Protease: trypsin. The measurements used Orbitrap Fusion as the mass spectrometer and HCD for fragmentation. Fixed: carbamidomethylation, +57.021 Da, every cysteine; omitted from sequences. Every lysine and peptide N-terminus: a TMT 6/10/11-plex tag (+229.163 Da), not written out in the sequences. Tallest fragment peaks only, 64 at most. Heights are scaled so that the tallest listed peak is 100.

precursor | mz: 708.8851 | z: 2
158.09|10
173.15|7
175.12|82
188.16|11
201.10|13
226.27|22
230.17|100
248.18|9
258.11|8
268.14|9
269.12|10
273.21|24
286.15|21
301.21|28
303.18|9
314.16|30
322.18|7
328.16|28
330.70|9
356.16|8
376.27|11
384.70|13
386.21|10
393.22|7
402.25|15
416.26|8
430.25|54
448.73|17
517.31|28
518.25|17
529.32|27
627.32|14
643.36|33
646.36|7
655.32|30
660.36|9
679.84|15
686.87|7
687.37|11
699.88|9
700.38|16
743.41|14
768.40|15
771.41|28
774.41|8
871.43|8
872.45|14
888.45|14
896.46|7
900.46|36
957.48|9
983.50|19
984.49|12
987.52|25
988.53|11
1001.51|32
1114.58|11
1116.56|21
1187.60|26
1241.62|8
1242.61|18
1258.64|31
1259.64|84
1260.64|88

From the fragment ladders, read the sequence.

The precursor's neutral mass is 1415.756 Da, given m/z 708.8851 and charge 2+.

y ladder, starting at 19.018 for water plus a proton, read from the C-terminus:
y1 175.12: +156.10 = R
y2 303.18: +128.06 = Q
y3 416.26: +113.08 = L/I
y4 517.31: +101.05 = T
y5 646.36: +129.05 = E
y6 774.41: +128.05 = Q
y7 888.45: +114.04 = N
y8 987.52: +99.07 = V
y9 1116.56: +129.04 = E
MH+ - last y ion: 300.20 = A with the terminal +229.16

b series | from N-terminus | start H+ (1.007):
b1 301.21: +300.20 = A with the terminal +229.16
b2 430.25: +129.04 = E
b3 529.32: +99.07 = V
b4 643.36: +114.04 = N
b5 771.41: +128.05 = Q
b6 900.46: +129.05 = E
b7 1001.51: +101.05 = T
b8 1114.58: +113.07 = L/I
From the last b ion to the whole peptide (MH+ - H2O): 284.17 = possibly Q + R (order not shown)

AEVNQETIQR, calculated mass 1415.757 Da, is the peptide that was matched. Telling L from I takes more than these masses.

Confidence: secure
Fragment assignments: y1-NH3 158.09; y1 175.12; intact tag 230.17; internal-QE 258.11; a1 273.21; y2-NH3 286.15; b1 301.21; y2 303.18; a2 402.25; y3 416.26; b2 430.25; y4 517.31; b3 529.32; b4 643.36; y5 646.36; precursor-H2O(2+) 699.88; precursor-NH3(2+) 700.38; b5 771.41; y6 774.41; y7-NH3 871.43; y7 888.45; b6 900.46; b7-H2O 983.50; b7-NH3 984.49; y8 987.52; b7 1001.51; b8 1114.58; y9 1116.56